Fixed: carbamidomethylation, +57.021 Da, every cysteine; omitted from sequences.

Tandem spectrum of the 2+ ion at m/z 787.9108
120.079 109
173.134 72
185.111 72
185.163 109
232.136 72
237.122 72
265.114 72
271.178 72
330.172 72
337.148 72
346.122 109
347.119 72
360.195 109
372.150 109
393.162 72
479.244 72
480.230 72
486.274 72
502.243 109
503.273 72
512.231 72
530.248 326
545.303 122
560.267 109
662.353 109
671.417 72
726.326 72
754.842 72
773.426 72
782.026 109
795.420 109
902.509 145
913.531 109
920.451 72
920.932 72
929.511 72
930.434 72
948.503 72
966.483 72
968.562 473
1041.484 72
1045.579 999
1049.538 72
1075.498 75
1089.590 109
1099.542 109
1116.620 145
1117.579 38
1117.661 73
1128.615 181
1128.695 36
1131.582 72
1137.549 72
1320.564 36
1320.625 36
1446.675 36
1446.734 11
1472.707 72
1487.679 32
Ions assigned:
y2 +GR	232.136
y3 +Q	360.195
y9	1045.579
y10 +A	1116.620
b3 +ESE	346.122
b5 +LA	530.248
b5-18	512.231
imm F	120.079
Peptide: ESELAPFLSQLQGR [very likely]
Monoisotopic mass: 1573.8100 Da | Explained intensity: 31% | Backbone bonds with an ion: 5 of 13 | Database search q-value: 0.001 | Measured neutral mass: 1573.807 Da

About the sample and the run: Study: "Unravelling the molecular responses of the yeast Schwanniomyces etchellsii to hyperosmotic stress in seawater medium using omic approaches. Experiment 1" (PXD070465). Experimental condition: organism: Schwanniomyces etchellsii; strain: CECT 11406; material: yeast cells. Digestion: trypsin. Run on TripleTOF 6600+.